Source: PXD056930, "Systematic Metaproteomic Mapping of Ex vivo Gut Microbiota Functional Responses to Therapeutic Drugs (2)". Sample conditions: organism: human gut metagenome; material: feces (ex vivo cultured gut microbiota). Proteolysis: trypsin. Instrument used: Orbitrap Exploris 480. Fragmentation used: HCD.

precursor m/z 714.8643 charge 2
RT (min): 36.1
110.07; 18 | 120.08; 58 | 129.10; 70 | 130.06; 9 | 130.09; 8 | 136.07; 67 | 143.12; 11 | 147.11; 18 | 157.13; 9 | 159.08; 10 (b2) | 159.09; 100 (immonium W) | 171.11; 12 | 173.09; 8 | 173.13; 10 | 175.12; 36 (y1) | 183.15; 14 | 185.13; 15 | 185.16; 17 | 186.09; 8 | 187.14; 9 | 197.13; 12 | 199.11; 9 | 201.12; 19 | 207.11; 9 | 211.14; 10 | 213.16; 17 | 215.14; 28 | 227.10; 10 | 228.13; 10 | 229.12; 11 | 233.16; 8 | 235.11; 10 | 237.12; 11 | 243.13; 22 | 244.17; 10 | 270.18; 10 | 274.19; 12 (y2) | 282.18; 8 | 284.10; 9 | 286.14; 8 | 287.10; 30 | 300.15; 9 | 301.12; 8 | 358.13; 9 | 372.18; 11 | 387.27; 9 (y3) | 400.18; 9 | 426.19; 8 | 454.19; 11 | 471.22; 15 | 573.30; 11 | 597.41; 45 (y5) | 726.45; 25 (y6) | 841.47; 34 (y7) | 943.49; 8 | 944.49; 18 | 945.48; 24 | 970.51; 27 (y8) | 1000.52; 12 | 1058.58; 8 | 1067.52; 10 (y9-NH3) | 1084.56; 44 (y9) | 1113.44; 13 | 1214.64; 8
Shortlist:
* GTWNEDEPILVR - 0.99
Elemental formula: C63H97N17O21
Monoisotopic mass: 1427.7045 Da
Share of listed intensity explained: 30%
Backbone bonds with an ion: 9 of 11
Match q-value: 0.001
Measured neutral mass: 1427.714 Da